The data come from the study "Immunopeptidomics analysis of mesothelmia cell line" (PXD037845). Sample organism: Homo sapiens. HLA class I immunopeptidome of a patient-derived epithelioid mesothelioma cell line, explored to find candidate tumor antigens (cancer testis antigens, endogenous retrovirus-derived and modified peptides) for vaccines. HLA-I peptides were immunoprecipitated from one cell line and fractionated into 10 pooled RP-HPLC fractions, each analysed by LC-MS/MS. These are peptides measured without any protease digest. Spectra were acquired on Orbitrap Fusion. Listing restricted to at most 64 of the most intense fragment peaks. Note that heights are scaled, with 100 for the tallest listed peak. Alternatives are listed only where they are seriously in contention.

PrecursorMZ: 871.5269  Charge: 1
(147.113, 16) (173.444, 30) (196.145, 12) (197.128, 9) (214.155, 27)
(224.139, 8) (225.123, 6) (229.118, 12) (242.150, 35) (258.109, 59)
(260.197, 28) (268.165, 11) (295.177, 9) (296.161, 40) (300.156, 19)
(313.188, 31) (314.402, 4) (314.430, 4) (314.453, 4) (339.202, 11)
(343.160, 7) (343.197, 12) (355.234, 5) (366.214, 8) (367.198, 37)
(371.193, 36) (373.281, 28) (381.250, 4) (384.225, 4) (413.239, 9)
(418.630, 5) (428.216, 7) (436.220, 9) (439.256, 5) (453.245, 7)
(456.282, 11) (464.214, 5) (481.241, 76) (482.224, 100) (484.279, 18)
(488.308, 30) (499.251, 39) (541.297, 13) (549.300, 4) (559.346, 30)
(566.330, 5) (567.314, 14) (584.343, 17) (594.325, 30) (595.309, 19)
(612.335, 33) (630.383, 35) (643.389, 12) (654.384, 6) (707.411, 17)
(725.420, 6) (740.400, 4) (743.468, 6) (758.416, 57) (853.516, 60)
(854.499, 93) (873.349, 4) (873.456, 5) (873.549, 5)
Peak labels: y1 147.113, y2 260.197, y3 373.281, y4 488.308, y5 559.346, y6 630.383, y7 743.468, b2 242.150, b3 313.188, b4 384.225, b5 499.251, b6 612.335, b7 725.420, b4-H2O 366.214, b4-NH3 367.198, b5-H2O 481.241, b5-NH3 482.224, b6-H2O 594.325, b6-NH3 595.309, b7-H2O 707.411, a2 214.155, a6 584.343, p-H2O 853.516, p-NH3 854.499, int DL 229.118, int AAD 258.109, int ADL 300.156, int LAAD 371.193, int ADLL 413.239
Plausible peptides:
- QLAADLLK (prob. 99%)
Modified residues: none
Formula: C39H70N10O12
Calculated monoisotopic mass: 870.5175 Da
Error: +2.5 ppm
Explained intensity: 72%
Backbone bonds with an ion: 7 of 7
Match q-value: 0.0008
Protein match: Alpha-catulin (CTNNAL1, Q9UBT7)
Neutral mass: 870.520 Da
Stretches of unproven order: none